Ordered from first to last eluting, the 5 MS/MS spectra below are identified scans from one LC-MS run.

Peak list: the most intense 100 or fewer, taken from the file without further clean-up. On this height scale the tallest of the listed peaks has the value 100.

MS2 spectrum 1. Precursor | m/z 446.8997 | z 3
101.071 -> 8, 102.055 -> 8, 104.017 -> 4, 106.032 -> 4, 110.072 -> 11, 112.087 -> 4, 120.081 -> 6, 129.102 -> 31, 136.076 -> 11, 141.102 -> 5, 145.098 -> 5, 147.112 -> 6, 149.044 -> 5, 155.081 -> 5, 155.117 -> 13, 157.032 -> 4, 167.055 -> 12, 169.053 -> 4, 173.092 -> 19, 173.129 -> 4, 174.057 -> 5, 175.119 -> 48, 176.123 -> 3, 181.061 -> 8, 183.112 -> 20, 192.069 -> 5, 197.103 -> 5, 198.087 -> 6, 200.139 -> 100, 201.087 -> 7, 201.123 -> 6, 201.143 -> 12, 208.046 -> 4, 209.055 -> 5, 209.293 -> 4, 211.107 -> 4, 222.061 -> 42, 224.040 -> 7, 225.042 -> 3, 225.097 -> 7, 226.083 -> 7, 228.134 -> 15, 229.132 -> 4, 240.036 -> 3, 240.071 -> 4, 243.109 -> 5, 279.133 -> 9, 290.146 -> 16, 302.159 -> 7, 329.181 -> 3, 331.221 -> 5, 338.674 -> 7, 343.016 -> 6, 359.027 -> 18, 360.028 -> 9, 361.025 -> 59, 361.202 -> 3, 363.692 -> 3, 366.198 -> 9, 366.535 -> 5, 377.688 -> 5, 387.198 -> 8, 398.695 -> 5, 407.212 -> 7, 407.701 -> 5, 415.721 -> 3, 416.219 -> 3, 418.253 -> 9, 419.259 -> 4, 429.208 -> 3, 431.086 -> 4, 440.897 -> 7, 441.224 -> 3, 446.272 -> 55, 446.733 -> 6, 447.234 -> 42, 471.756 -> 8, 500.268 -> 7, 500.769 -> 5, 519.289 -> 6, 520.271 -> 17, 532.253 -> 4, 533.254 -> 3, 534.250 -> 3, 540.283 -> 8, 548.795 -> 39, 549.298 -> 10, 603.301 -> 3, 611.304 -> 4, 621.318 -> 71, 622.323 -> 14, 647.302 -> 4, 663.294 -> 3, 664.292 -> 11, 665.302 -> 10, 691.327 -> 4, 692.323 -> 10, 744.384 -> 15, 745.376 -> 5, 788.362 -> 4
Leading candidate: QNPGNSALPERR
Confidence: 0.90
Assigned peaks: 175.119 = y1, 548.795 = y10^2+, 549.298 = y10^2+ isotope, 366.198 = y10^3+, 101.071 = a1, 540.283 = y4-NH3, 102.055 = immonium E, 471.756 = y8^2+, 500.268 = y9^2+, 440.897 = p-H2O^3+, 226.083 = b2-NH3, 225.097 = b2-H2O, 366.535 = y10^3+ isotope, 500.769 = y9^2+ isotope, 243.109 = b2, 331.221 = y2, 112.087 = immonium R-NH3, 176.123 = y1 isotope, 441.224 = p-NH3^3+

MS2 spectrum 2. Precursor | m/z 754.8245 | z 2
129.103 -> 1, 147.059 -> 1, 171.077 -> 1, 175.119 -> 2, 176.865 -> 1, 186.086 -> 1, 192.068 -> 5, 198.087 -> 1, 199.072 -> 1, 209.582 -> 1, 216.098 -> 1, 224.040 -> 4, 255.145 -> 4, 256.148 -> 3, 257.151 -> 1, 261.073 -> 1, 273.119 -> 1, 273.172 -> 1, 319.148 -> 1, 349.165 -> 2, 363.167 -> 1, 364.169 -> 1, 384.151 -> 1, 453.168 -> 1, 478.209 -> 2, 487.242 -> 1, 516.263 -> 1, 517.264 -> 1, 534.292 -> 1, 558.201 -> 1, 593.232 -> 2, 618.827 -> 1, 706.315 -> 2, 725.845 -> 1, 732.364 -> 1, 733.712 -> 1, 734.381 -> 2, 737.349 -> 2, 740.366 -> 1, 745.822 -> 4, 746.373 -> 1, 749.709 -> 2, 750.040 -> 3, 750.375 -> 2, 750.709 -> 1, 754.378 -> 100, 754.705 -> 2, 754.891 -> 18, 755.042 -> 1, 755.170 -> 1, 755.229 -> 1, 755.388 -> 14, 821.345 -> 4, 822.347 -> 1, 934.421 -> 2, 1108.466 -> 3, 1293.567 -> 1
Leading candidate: QSGQC[Propionamide]LDIDEC[Propionamide]R
Confidence: 0.99
Assigned peaks: 745.822 = p-H2O^2+, 821.345 = y6, 1108.466 = y8, 706.315 = y5, 593.232 = y4, 478.209 = y3, 175.119 = y1, 934.421 = y7, 349.165 = y2, 198.087 = b2-H2O, 384.151 = b4-NH3, 186.086 = internal GQ, 273.119 = b3, 1293.567 = y10, 822.347 = y6 isotope, 199.072 = b2-NH3, 558.201 = b5-NH3, 216.098 = b2

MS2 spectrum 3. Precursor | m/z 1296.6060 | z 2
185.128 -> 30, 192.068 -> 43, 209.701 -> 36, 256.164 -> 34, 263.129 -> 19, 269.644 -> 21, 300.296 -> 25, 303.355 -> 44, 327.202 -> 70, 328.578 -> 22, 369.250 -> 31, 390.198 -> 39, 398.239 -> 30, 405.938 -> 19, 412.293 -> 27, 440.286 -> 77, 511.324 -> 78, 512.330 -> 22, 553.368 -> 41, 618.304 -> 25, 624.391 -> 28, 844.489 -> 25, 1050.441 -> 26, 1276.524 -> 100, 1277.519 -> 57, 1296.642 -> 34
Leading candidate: LAALALASSENSSTPEEC[Propionamide]EEVNEK
Confidence: 0.90
Assigned peaks: 1276.524 = y10, 440.286 = b5, 327.202 = internal AALA, 1277.519 = y10 isotope, 553.368 = b6, 390.198 = y3, 256.164 = b3, 369.250 = b4, 185.128 = b2, 1050.441 = y8, 618.304 = y5

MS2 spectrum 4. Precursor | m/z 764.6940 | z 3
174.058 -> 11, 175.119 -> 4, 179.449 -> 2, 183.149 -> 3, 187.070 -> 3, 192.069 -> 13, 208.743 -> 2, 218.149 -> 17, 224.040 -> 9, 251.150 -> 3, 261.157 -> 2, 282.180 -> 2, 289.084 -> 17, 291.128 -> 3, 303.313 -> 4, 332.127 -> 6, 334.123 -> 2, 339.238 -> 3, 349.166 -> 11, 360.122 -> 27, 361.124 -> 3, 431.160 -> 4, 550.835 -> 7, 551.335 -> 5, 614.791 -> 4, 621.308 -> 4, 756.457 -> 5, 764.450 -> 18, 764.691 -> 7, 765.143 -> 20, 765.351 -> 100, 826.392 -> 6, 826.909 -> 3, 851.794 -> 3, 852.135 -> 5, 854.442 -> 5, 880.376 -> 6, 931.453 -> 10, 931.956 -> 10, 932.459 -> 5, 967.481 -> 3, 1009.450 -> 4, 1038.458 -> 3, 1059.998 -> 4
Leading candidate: [Acetyl]-MDAAPIKEEGSLKSEAMEDAK
Confidence: 0.90
Assigned peaks: 360.122 = b3, 289.084 = b2, 218.149 = y2, 174.058 = b1, 931.453 = y17^2+, 931.956 = y17^2+ isotope, 764.691 = p^3+, 880.376 = y8, 826.392 = y15^2+, 332.127 = a3, 932.459 = y17^2+ 2nd isotope, 431.160 = b4, 187.070 = internal DA, 361.124 = b3 isotope, 339.238 = internal PIK, 282.180 = internal API

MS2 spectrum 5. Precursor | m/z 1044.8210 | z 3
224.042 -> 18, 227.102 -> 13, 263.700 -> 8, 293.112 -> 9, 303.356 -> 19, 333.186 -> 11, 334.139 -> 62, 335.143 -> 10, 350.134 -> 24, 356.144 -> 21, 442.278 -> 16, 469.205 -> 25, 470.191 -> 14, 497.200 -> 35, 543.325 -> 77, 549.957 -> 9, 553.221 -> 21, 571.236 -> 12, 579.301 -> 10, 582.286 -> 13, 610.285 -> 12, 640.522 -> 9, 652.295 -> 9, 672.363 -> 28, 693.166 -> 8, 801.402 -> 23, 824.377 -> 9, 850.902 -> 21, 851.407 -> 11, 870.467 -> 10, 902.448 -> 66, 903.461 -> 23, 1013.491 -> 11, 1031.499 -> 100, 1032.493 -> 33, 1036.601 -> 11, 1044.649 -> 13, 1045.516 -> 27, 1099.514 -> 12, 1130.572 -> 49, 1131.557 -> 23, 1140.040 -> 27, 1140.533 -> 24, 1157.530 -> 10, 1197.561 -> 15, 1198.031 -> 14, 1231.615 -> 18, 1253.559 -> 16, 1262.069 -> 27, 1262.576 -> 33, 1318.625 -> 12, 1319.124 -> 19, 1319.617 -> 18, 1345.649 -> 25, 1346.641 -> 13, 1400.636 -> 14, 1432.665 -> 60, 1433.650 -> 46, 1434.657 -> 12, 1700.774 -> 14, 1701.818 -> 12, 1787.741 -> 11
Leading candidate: FGEYIEDFRFQPEENTVETEEPLSAR
Confidence: 0.99
Assigned peaks: 1031.499 = y9, 543.325 = y5, 902.448 = y8, 334.139 = b3, 1432.665 = b11, 1130.572 = y10, 497.200 = b4, 1262.576 = y21^2+ isotope, 672.363 = y6, 1262.069 = y21^2+, 1140.040 = y19^2+, 469.205 = a4, 1345.649 = y12, 1140.533 = y19^2+ isotope, 350.134 = internal GEY, 1131.557 = y19-NH3^2+, 801.402 = y7, 356.144 = internal PEE, 850.902 = y15^2+, 1319.124 = y22^2+ isotope, 1319.617 = y22^2+ 2nd isotope, 1231.615 = y11, 1253.559 = y21-NH3^2+, 1197.561 = y20^2+, 1700.774 = y15, 1400.636 = b23^2+, 1346.641 = y12 isotope, 227.102 = internal PE, 1318.625 = y22^2+, 610.285 = b5, 571.236 = internal PEENT, 851.407 = y15^2+ isotope, 1013.491 = y9-H2O, 333.186 = y3, 1157.530 = b9, 335.143 = b3 isotope, 579.301 = internal FRFQ, 293.112 = internal EY

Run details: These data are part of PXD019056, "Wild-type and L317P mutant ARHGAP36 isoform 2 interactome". The analysed material came from Mus musculus. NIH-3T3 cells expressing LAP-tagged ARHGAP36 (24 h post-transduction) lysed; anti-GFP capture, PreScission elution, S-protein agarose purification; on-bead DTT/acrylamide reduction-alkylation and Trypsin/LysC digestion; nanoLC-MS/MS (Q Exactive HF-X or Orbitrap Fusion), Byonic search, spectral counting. Recorded for this sample: strain: NIH-3T3; material: fibroblast cells; treatment: retroviral transduction of ARHGAP36-LAP; time: 24 hours after transduction; medium: DMEM with 10% calf serum; extract: LAP tandem affinity purification (anti-GFP and S-protein beads), on-bead digest. Digestion of the proteins employed trypsin.